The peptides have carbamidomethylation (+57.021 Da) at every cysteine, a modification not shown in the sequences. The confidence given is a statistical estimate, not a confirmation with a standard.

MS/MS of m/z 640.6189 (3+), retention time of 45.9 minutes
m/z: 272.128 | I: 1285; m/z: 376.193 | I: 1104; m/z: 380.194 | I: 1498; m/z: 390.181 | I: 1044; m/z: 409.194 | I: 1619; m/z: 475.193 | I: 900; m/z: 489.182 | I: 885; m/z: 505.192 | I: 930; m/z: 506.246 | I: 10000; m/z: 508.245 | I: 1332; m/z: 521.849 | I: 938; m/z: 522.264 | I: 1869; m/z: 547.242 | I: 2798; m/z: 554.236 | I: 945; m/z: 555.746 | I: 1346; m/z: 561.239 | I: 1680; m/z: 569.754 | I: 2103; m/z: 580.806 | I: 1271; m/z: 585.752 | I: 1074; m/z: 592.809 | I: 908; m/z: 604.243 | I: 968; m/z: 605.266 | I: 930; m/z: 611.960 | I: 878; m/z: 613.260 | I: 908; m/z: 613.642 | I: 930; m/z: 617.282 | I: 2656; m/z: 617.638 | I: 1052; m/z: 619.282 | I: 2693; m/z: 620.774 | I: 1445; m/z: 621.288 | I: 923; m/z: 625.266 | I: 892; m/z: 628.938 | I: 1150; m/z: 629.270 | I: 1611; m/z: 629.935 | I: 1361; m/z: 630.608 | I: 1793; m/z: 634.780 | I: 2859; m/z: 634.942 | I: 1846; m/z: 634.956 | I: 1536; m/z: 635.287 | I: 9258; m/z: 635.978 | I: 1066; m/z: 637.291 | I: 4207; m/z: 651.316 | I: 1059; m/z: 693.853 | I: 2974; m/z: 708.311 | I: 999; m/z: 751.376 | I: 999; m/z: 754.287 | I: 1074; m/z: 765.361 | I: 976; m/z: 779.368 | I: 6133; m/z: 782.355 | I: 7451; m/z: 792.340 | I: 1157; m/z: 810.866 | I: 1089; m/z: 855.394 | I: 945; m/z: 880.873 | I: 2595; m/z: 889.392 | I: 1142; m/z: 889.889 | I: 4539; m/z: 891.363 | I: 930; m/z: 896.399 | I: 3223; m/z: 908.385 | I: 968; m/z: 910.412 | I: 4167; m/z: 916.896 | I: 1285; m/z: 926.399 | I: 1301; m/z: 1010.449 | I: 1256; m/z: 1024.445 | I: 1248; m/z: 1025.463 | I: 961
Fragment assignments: 409.194 (y3) | 506.246 (y4) | 635.287 (y5) | 782.355 (y6) | 896.399 (y7) | 1010.449 (y8) | 889.392 (y14++) | 272.128 (b3) | 522.264 (b5) | 651.316 (b6) | 779.368 (b7) | 390.181 (b7++) | 910.412 (b8) | 1024.445 (b9) | 569.754 (b10++) | 617.282 (y5-H2O) | 880.873 (y14-NH3++) | 561.239 (b10-NH3++) | 634.780 (b11-NH3++) | 751.376 (a7) | 634.942 (p-NH3+++) | 380.194 (internal ELH) | 489.182 (internal EPMM)
Putative IDs:
1) AAELHEQMNNFEPMMK, 99%
PTMs: none; Formula: C81H126N22O26S3; Monoisotopic mass: 1918.8376 Da; Share of listed intensity explained: 54%; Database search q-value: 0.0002; Order not shown by the fragments: L4-H5, M14-K16

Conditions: The biological material was derived from Adineta vaga. Recorded for this sample: material: whole animal soluble protein extract. Enzyme used for proteolysis: trypsin. Instrument | timsTOF Pro.